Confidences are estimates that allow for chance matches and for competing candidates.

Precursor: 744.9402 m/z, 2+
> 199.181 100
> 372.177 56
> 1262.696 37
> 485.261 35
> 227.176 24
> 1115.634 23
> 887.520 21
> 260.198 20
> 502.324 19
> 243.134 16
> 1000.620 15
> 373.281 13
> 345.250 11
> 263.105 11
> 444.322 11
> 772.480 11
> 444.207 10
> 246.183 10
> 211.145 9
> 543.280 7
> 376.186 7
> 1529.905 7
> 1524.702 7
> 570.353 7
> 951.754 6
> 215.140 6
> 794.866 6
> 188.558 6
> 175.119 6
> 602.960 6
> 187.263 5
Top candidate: LIFDLDTNIVVVK
Confidence in the match: 0.99
Mods: none; Chemical formula: C70H117N15O20; Monoisotopic mass: 1487.8599 Da; Mass error: +4.0 ppm; Bond coverage: 8 of 12; Order not shown by the fragments: T7-I9, V12-K13
Matched peaks: {"a2": 199.181, "b2": 227.176, "y2": 246.183, "int FD": 263.105, "y3": 345.250, "int IFD": 376.186, "int LDTN": 444.207, "y4": 444.322, "y7": 772.480, "y8": 887.520, "y9": 1000.620, "y10": 1115.634, "y11": 1262.696}

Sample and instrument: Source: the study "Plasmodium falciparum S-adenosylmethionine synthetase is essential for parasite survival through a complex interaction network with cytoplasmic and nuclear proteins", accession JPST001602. The digesting enzyme was trypsin. Dissociation method: HCD.